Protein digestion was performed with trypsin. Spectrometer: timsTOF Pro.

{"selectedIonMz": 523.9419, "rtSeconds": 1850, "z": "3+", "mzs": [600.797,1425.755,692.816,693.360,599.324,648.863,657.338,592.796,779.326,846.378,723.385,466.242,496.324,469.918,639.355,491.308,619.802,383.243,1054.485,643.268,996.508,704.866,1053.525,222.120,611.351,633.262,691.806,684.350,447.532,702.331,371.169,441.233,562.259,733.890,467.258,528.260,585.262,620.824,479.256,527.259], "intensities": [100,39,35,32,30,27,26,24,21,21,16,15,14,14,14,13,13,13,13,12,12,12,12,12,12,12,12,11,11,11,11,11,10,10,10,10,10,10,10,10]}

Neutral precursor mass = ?
M = (m/z − 1.00728) × 3 = 1568.804 Da.

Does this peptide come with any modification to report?
Negative.

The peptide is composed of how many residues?
Number of residues: 14.

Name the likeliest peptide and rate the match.
SGEVSEKEIDLHVK
How sure: 99%

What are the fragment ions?
y3 at 383.24 | y4 at 496.32 | y5 at 611.35 | y10(2+) at 599.32 | y11(2+) at 648.86 | y12 at 1425.76 | b8 at 846.38 | y12-17(2+) at 704.87

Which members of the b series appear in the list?
b8.

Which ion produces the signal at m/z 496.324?
The signal at m/z 496.324 is annotated y4: the last 4 residues (LHVK), charge 1+.

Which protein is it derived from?
Beta-glucosidase (SAMN05444388_10933, A0A1M5RWC7), residues 317 to 330 (shared; other genes: 1).